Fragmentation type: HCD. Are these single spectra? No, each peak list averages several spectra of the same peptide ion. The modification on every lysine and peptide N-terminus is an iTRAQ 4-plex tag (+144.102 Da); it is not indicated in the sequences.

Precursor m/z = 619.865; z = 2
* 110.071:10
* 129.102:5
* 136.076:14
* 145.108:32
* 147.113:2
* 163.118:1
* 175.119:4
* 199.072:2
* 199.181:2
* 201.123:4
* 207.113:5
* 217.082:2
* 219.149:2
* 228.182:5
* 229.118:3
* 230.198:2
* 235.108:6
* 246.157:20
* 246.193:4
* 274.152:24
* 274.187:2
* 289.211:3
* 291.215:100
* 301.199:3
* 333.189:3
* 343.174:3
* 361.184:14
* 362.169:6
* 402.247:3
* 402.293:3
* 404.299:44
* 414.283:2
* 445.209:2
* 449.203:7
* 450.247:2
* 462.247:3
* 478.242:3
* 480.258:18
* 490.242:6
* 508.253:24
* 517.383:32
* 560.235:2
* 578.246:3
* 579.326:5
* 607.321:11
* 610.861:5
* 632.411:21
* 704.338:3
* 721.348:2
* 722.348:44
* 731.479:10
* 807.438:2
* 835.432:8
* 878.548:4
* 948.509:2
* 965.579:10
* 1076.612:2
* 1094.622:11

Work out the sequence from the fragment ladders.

Neutral mass 1237.715 Da (precursor m/z 619.865, 2+).

y series, C-terminal residue first, counted from water plus a proton (19.018):
y1 291.215: +272.197 = K(+144.10)
y2 404.299: +113.084 = L/I
y3 517.383: +113.084 = L/I
y4 632.411: +115.028 = D
y5 731.479: +99.068 = V
y6 878.548: +147.069 = F
y7 965.579: +87.031 = S
From: last y ion; to: whole peptide (MH+); difference: 273.14 = E with the terminal +144.10

With a proton (1.007) as the starting point, the b ladder from the N-terminus reads:
b1 274.152: +273.145 = E with the terminal +144.10
b2 361.184: +87.032 = S
b3 508.253: +147.069 = F
b4 607.321: +99.068 = V
b5 722.348: +115.027 = D
b6 835.432: +113.084 = L/I
b7 948.509: +113.077 = L/I
Final b -> MH+ less water: 272.20 = K(+144.10)

Sequence matched: ESFVDIIK (theoretical mass 1237.716 Da). Telling L from I takes more than these masses.

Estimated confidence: near certain
Matched peaks:
ion	m/z
intact tag	145.108
DI-CO internal	201.123
SF-CO internal	207.113
DI internal	229.118
SF internal	235.108
a1	246.157
b1	274.152
y1-NH3	274.187
y1	291.215
a2	333.189
b2-H2O	343.174
b2	361.184
FVD internal	362.169
y2	404.299
SFVD internal	449.203
a3	480.258
b3-H2O	490.242
b3	508.253
y3	517.383
a4	579.326
b4	607.321
parent-H2O++	610.861
y4	632.411
b5-H2O	704.338
b5	722.348
y5	731.479
a6	807.438
b6	835.432
y6	878.548
b7	948.509
y7	965.579